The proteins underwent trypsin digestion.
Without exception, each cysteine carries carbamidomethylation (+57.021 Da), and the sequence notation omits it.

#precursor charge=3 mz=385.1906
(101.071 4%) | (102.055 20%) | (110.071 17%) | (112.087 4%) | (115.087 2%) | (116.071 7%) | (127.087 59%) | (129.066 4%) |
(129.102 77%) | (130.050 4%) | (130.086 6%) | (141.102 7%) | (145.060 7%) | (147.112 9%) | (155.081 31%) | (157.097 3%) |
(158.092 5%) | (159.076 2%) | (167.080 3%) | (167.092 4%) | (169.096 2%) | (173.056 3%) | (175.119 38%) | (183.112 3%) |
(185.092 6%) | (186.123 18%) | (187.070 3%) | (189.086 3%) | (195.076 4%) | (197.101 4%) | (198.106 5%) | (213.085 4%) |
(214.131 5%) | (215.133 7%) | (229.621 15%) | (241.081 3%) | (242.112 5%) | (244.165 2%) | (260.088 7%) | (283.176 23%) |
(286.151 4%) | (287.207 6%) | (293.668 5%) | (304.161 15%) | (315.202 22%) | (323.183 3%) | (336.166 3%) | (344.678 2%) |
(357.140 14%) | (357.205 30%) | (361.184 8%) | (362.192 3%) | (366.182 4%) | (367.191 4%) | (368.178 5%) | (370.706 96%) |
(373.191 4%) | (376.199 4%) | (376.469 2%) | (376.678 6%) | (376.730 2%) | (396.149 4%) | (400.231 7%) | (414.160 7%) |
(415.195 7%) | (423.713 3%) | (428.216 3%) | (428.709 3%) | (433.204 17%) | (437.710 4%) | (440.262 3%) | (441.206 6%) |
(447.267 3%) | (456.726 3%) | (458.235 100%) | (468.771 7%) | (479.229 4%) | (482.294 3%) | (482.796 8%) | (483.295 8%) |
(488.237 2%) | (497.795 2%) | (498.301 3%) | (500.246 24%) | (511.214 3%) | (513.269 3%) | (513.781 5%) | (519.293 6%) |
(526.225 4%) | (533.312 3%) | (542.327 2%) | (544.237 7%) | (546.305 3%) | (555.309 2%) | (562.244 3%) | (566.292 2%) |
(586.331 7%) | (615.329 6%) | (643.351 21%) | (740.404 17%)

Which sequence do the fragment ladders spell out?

The precursor has m/z 385.1906 and charge 3+, which gives a neutral mass of 1152.550 Da.

The y-ion series, read from the C-terminus, with a start of 19.018 (water plus a proton):
y1 175.119: +156.101 = R
y2 304.161: +129.042 = E
y3 361.184: +57.023 = G
y4 458.235: +97.051 = P
y5 586.331: +128.096 = K
y6 643.351: +57.020 = G
y7 740.404: +97.053 = P
Gap from the last y ion to MH+: 413.15 = a gap of unknown composition

For the b series, read from the N-terminus and start from a proton (1.007):
b2 155.081: +154.074 = perhaps G + P (order unknown)
b3 242.112: +87.031 = S
b5 414.160: +172.048 = perhaps D + G (order unknown)
b6 511.214: +97.054 = P

What the steps support is <154.074>S<172.048>PGKPGER; they leave the rest open.

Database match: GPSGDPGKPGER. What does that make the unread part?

154.074 Da is GP, whose residues add up to 154.074.
172.048 Da is GD, whose residues add up to 172.048.
The peptide's calculated mass is 1152.552 Da.

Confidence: almost certain
Fragment ions: 175.12 (y1), 304.16 (y2), 361.18 (y3), 458.24 (y4), 229.62 (y4(2+)), 586.33 (y5), 293.67 (y5(2+)), 643.35 (y6), 740.40 (y7), 370.71 (y7(2+)), 428.22 (y8(2+)), 456.73 (y9(2+)), 500.25 (y10(2+)), 366.18 (y11(3+)), 155.08 (b2), 242.11 (b3), 414.16 (b5), 511.21 (b6), 158.09 (y1-NH3), 286.15 (y2-H2O), 441.21 (y4-NH3), 362.19 (y7-NH3(2+)), 396.15 (b5-H2O), 127.09 (a2), 145.06 (internal SG), 157.10 (internal PS-CO), 159.08 (internal GE-CO), 167.08 (internal PS-H2O), 173.06 (internal GD), 185.09 (internal PS), 186.12 (internal GK), 187.07 (internal GE), 213.09 (internal DP), 260.09 (internal SGD), 283.18 (internal PGK), 357.14 (internal PSGD), 566.29 (internal PGKPGE), 102.06 (Imm-E), 112.09 (Imm-R-NH3)